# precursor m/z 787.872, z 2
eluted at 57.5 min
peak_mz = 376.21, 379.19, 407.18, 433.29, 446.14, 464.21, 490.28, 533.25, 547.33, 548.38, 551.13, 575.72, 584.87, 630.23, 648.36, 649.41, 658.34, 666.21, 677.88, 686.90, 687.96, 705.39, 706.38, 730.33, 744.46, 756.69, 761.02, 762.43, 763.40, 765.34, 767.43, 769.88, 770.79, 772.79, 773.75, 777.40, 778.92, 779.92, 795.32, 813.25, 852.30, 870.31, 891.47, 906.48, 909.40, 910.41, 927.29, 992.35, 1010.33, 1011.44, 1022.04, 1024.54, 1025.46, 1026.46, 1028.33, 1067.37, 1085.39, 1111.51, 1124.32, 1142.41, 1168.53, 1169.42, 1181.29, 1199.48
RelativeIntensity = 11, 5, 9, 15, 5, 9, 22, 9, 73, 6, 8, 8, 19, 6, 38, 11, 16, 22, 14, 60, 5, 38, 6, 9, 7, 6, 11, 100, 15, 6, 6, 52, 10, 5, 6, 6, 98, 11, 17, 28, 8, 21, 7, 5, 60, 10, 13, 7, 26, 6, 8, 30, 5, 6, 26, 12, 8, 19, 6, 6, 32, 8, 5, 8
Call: DSGFGSDFGGTGGGK[+229.1629]
Posterior probability: 99%
PTMs: a TMT 6/10/11-plex tag on K15 | Explained intensity: 84% | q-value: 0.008 | Neutral mass: 1573.729 Da | Order taken from the database: none
Annotated peaks:
762.43: y7
778.92: parent-H2O^2
547.33: y4
909.40: y8
686.90: y13^2
705.39: y6
648.36: y5
1168.53: y11
1024.54: y9
813.25: b8
1028.33: b11
1010.33: b11-H2O
666.21: b7
490.28: y3
870.31: b9
1111.51: y10
584.87: y11^2
795.32: b8-H2O
658.34: y12^2
763.40: y7 M+1
433.29: y2
927.29: b10
1067.37: b12-H2O
649.41: y5 M+1
376.21: y1
910.41: y8 M+1
464.21: b5
533.25: b6-H2O
407.18: b4
730.33: y14^2
1085.39: b12
551.13: b6
852.30: b9-H2O
1169.42: y11 M+1
1199.48: b14
891.47: y8-H2O
744.46: y7-H2O
706.38: y6 M+1
548.38: y4 M+1
1142.41: b13
1124.32: b13-H2O
1011.44: b11-H2O M+1
379.19: a4
1025.46: y9 M+1
446.14: b5-H2O

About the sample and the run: The sample material stems from Mus musculus. Peptides were generated by digestion with trypsin. Mass spectrometer LTQ Orbitrap Velos, fragmentation CID. Expect fragment mass errors of up to 0.5 m/z.